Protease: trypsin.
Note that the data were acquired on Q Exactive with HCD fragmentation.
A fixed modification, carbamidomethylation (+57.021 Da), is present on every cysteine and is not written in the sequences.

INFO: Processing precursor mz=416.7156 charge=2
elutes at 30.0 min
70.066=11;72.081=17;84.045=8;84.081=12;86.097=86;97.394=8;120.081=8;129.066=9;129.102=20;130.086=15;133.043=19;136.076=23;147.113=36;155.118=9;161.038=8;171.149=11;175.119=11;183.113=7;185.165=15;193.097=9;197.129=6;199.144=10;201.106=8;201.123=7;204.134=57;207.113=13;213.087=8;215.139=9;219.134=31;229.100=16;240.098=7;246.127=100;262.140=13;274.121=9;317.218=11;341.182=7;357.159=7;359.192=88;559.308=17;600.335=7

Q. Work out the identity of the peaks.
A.
246.127: a2
359.192: y3
86.097: imm L/I
147.113: y1
129.102: y1-H2O
133.043: a1
559.308: y5
72.081: imm V
130.086: y1-NH3
262.140: y2
84.081: imm K-NH3
70.066: imm P
215.139: internal IT
274.121: b2
213.087: internal PD
183.113: internal TV-H2O
201.123: internal TV
341.182: y3-H2O
357.159: b3-H2O
197.129: internal VP

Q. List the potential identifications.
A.
#1 CITVPDK, probability 0.98

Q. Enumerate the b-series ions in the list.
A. b2.

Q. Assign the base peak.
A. The identity of the m/z 246.127 peak is a2: the first 2 residues (CI), charge 1+, minus CO.

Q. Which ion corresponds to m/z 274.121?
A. The signal at m/z 274.121 corresponds to b2, namely the first 2 residues (CI), charge 1+.

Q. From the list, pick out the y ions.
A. y1, y2, y3 and y5.